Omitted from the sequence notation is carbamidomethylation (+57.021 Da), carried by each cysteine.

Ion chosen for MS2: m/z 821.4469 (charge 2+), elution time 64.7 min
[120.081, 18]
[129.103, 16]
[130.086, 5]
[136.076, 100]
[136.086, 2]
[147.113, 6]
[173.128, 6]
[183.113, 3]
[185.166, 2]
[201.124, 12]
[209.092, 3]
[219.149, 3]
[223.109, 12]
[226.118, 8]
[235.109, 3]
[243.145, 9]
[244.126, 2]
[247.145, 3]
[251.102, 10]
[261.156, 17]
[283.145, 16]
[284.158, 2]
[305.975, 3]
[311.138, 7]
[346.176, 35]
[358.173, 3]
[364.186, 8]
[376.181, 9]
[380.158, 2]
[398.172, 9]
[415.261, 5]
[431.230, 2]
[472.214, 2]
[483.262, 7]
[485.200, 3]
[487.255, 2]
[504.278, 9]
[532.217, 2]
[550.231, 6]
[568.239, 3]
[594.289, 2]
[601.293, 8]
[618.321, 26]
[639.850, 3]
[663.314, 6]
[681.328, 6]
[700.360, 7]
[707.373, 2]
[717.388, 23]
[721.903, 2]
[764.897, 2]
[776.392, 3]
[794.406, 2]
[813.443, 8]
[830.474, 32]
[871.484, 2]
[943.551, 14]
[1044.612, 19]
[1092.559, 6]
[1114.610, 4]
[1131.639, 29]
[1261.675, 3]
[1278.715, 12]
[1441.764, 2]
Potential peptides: {"ISYFSTILVNKDNK": "firm, 99%"}
PTMs: none | Monoisotopic mass: 1640.8774 Da | Mass error: +1.1 ppm | Protein match: Sirohydrochlorin cobaltochelatase (cbiK, Q180S2) | Measured neutral mass: 1640.879 Da
Fragment ions:
* 136.08 = Y immonium
* 346.18 = b3-H2O
* 830.47 = y7
* 1131.64 = y10
* 618.32 = y5
* 717.39 = y6
* 1044.61 = y9
* 120.08 = F immonium
* 261.16 = y2
* 129.10 = y1-H2O
* 283.15 = YF-CO internal
* 943.55 = y8
* 1278.72 = y11
* 201.12 = b2
* 223.11 = SY-CO internal
* 251.10 = SY internal
* 376.18 = y3
* 504.28 = y4
* 243.15 = y2-H2O
* 398.17 = SYF internal
* 601.29 = y5-NH3
* 813.44 = y7-NH3
* 364.19 = b3
* 311.14 = YF internal
* 700.36 = y6-NH3
* 173.13 = a2
* 147.11 = y1
* 681.33 = b6-H2O
* 130.09 = y1-NH3
* 1114.61 = y10-NH3
* 358.17 = y3-H2O
* 235.11 = FS internal
* 183.11 = b2-H2O
* 1261.68 = y11-NH3
* 485.20 = SYFS internal
* 639.85 = y11++
* 472.21 = NKDN internal
* 1441.76 = y12
* 244.13 = y2-NH3
* 487.26 = y4-NH3
* 764.90 = y13++
* 794.41 = b7-H2O
* 380.16 = SYF-H2O internal

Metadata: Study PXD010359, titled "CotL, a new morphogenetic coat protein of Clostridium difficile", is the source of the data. Origin (species): Clostridioides difficile 630. The sample: strain: 630; material: spores; extract: total spore proteins, urea 8 M. Proteolytic enzyme: trypsin. The instrument in this experiment was Q Exactive HF; ions were fragmented by HCD.